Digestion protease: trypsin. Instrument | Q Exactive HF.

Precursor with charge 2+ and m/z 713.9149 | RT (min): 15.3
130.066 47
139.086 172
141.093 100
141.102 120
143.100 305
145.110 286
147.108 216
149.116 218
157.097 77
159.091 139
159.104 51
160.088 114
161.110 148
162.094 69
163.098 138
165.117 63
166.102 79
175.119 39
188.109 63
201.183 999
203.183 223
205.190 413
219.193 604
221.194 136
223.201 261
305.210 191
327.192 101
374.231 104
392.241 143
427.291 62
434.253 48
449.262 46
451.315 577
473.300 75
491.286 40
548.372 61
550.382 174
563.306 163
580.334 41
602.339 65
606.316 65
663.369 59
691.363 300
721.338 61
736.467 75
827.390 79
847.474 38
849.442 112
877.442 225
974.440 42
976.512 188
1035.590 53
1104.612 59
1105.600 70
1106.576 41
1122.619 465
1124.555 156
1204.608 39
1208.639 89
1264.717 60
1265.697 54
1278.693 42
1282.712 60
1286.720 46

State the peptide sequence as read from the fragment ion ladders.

For the precursor at m/z 713.9149 in charge state 2+, the neutral mass is 1425.815 Da.

y series, C-terminal end first, starting from the mass of water plus a proton (19.018):
y1 451.315: +432.297 = K(+304.21)
y2 550.382: +99.067 = V
y3 736.467: +186.085 = W
y(n) 1035.590: +299.123 = a gap that this step does not resolve
Whole peptide (MH+) minus the last y ion: 391.23 = S with the terminal +304.21

Reading from the N-terminal end, the b series starts at a proton (1.007):
b1 392.241: +391.234 = S with the terminal +304.21
b2 449.262: +57.021 = G
b3 563.306: +114.044 = N
b4 691.363: +128.057 = Q
b5 877.442: +186.079 = W
b6 976.512: +99.070 = V
Remainder from the last b ion to MH+ minus water: 432.30 = K(+304.21)

The matched peptide reads [+304.2054]-SGNQWVK[+304.2054] and has a calculated mass of 1425.819 Da.

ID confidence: very high, 99%
Assigned peaks:
159.091: imm(W)
305.210: cleaved tag
392.241: b1
449.262: b2
451.315: y1
550.382: y2
563.306: b3
663.369: a4
691.363: b4
736.467: y3
849.442: a5
877.442: b5
976.512: b6
1035.590: y6